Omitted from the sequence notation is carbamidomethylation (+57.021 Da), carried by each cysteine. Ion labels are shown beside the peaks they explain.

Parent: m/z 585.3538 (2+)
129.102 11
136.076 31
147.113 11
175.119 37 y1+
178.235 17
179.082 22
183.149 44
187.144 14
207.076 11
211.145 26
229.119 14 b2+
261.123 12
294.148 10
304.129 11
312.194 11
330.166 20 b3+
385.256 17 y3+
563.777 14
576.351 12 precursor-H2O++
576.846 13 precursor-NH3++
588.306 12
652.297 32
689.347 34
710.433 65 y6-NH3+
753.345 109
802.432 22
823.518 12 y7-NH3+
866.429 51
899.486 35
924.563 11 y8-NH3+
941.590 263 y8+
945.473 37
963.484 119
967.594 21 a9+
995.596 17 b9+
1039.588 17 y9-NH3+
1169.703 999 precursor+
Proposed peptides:
1. LDTISVRPLR (probable, 90%)
Modifications: none
Chemical formula: C51H92N16O15
Calculated monoisotopic mass: 1168.6928 Da
Precursor mass error: +0.2 ppm
Bond coverage: 4 of 9
Precursor neutral mass: 1168.693 Da
Residues whose order the peaks leave open: L1-D2, I4-R7, P8-L9

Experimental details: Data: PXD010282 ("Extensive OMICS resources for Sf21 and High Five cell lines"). Species in the dataset: Spodoptera frugiperda and Trichoplusia ni. Sample conditions: strain: High Five; material: cells; extract: tryptic peptides, high pH reversed-phase prefractionated; method: MaxQuant Andromeda peak list, HCD FTMS. The protease here was trypsin. Peaks come from MaxQuant's processed lists, in which most multiply charged fragments are given as 1+.